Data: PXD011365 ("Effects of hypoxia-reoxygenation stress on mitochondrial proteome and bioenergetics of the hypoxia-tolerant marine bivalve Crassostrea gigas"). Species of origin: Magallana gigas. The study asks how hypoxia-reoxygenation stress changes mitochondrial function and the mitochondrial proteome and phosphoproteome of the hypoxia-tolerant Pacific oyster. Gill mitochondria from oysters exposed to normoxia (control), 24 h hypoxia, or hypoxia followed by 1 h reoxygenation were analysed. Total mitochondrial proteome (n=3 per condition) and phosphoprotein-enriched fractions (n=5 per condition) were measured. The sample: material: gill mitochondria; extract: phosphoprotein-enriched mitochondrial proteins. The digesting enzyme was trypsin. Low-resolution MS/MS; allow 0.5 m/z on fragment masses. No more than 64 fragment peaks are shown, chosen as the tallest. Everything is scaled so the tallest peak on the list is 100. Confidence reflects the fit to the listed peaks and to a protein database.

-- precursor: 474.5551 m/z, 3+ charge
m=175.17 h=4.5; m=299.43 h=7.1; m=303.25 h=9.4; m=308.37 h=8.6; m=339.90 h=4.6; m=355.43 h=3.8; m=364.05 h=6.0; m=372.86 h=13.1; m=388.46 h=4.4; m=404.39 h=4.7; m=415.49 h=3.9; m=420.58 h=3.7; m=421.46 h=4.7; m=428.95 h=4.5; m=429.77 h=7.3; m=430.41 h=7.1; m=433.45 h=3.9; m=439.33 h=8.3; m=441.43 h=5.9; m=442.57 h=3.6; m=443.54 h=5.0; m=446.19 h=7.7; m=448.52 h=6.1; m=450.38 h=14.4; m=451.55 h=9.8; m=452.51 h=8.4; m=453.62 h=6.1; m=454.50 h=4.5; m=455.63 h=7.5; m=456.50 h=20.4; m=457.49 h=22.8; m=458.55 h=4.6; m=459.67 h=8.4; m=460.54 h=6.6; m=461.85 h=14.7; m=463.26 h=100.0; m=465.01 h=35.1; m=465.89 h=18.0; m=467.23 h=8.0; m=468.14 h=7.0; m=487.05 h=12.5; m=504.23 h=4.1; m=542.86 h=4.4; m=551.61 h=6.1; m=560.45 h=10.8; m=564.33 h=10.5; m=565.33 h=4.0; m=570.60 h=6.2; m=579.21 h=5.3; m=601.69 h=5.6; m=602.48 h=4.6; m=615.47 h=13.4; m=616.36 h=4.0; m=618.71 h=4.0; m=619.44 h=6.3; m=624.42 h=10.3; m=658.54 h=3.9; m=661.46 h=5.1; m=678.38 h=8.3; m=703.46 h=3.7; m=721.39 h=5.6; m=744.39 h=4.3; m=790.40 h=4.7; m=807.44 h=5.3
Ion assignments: 175.17 -> y1 | 303.25 -> y2 | 450.38 -> y3 | 564.33 -> y4 | 678.38 -> y5 | 339.90 -> y5^2+ | 807.44 -> y6 | 404.39 -> y6^2+ | 308.37 -> b5^2+ | 744.39 -> b6 | 372.86 -> b6^2+ | 429.77 -> b7^2+ | 487.05 -> b8^2+ | 560.45 -> b9^2+ | 624.42 -> b10^2+ | 615.47 -> b10-H2O^2+ or b5 | 565.33 -> y4 13C
Matches:
1) DRNTQENNFQR, confident
PTMs: none
Molecular formula: C56H88N22O22
Monoisotopic mass: 1420.6444 Da
Explained intensity: 25%
Precursor neutral mass: 1420.643 Da
Residues whose order the peaks leave open: D1-Q5